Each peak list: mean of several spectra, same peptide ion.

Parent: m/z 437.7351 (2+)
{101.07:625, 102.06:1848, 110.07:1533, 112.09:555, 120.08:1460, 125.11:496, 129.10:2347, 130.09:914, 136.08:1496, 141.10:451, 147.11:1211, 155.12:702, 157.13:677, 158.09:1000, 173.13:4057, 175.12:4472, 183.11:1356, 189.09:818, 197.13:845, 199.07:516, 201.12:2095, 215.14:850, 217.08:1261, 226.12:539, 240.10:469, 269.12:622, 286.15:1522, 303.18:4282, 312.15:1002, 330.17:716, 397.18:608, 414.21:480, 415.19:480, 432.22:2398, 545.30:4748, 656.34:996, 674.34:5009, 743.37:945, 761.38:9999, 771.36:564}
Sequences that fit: {"LSELEQR": "very strong, 99%"}
PTMs: none
Molecular formula: C36H63N11O14
Calculated mass: 873.4556 Da
Matched intensity: 76%
Organism: Escherichia coli
Matched peaks: 175.12 -> y(1), 303.18 -> y(2), 432.22 -> y(3), 545.30 -> y(4), 674.34 -> y(5), 761.38 -> y(6), 201.12 -> b(2), 330.17 -> b(3), 158.09 -> y(1)-NH3, 286.15 -> y(2)-NH3, 414.21 -> y(3)-H2O, 415.19 -> y(3)-NH3, 656.34 -> y(5)-H2O, 743.37 -> y(6)-H2O, 183.11 -> b(2)-H2O, 312.15 -> b(3)-H2O, 173.13 -> a(2), 189.09 -> internal SE-CO, 199.07 -> internal SE-H2O, 217.08 -> internal SE, 101.07 -> imm(Q), 102.06 -> imm(E), 112.09 -> imm(R-NH3)

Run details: Species of origin: Escherichia coli. How were the ions fragmented? By HCD.